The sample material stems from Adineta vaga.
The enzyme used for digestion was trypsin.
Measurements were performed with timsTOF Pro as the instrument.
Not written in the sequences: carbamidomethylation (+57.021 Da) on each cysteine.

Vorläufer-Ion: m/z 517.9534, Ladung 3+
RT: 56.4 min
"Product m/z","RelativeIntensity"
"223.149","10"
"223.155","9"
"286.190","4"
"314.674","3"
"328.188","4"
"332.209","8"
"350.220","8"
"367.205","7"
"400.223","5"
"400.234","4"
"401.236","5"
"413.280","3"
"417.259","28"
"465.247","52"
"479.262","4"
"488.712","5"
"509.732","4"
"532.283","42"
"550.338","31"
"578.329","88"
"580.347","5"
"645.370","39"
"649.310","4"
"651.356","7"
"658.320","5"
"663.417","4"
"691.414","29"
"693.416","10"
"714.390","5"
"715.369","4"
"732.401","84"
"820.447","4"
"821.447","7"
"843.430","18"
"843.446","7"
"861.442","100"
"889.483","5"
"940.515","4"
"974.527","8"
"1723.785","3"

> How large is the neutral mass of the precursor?
A neutral mass of 1550.838 Da follows from (m/z − 1.00728) × 3.

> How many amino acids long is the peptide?
The peptide is 13 residues long.

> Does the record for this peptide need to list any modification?
No, none.

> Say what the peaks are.
223.155 a2; 286.190 y2-NH3; 314.674 y5-NH3^2; 328.188 internal IVD; 332.209 b3-H2O; 350.220 b3; 400.234 y3-NH3; 417.259 y3; 465.247 b4; 532.283 y4; 550.338 a5; 578.329 b5; 645.370 y5; 651.356 y11^2; 663.417 a6; 691.414 b6; 714.390 y6-H2O; 715.369 y6-NH3; 732.401 y6; 820.447 b7; 843.430 y7-H2O; 861.442 y7; 889.483 b8-H2O; 974.527 y8

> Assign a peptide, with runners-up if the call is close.
HIVDLIESLDNKR
Estimated probability: 0.99
Alternatives: n/a

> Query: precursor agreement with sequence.
Theoretical m/z = 517.9545, thus error = -2.1 ppm.

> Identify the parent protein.
Structural maintenance of chromosomes protein (XAT740_LOCUS9091, A0A814AZ98, Adineta ricciae), residues 1028 to 1040 (other genes whose proteins hold it: 14).

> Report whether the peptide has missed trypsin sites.
1; cleavage was missed after K12.